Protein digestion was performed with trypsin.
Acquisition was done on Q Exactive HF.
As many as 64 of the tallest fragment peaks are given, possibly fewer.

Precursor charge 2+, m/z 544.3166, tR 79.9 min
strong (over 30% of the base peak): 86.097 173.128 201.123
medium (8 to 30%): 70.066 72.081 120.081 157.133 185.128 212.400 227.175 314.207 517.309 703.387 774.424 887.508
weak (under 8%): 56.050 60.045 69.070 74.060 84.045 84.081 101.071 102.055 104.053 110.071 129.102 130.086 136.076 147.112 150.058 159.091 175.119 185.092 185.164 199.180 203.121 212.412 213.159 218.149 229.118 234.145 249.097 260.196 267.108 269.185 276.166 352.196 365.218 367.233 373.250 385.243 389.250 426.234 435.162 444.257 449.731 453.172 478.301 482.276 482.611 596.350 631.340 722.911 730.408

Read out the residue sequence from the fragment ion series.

With m/z 544.3166 and charge 2+, the precursor has a neutral mass of 1086.619 Da.

Starting from water plus a proton (19.018), the y series reads from the C-terminus:
y1 175.119: +156.101 = R
y2 276.166: +101.047 = T
y3 389.250: +113.084 = L/I
y4 517.309: +128.059 = Q
y5 703.387: +186.078 = W
y6 774.424: +71.037 = A
y7 887.508: +113.084 = L/I
From the end of the y ladder to the whole peptide (MH+): 200.12 = a gap, perhaps L/I + S, or T + V

The b series is read from the N-terminus and starts from a proton (1.007):
b2 201.123: +200.116 = a gap, perhaps L/I + S, or T + V
b3 314.207: +113.084 = L/I
b4 385.243: +71.036 = A

Combined: (200.116 Da)LAWQLTR. These steps give only the mass of each gap. Mass does not tell L from I, so L stands for either.

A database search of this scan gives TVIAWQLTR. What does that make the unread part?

TV weighs 200.116, for the gap of 200.116.
Total: 1086.619 Da calculated, 1086.619 Da from the precursor.

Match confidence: near certain, 99%
Fragment ions: 173.128 a2 | 201.123 b2 | 86.097 imm. L/I | 774.424 y6 | 157.133 internal IA-CO | 703.387 y5 | 314.207 b3 | 72.081 imm. V | 185.128 internal IA | 887.508 y7 | 517.309 y4 | 385.243 b4 | 175.119 y1 | 389.250 y3 | 276.166 y2 | 444.257 y7^2 | 352.196 y5^2 | 159.091 imm. W | 101.071 imm. Q | 74.060 a1 | 185.164 internal VI-CO | 84.045 imm. Q-NH3 | 367.233 b4-H2O | 213.159 internal VI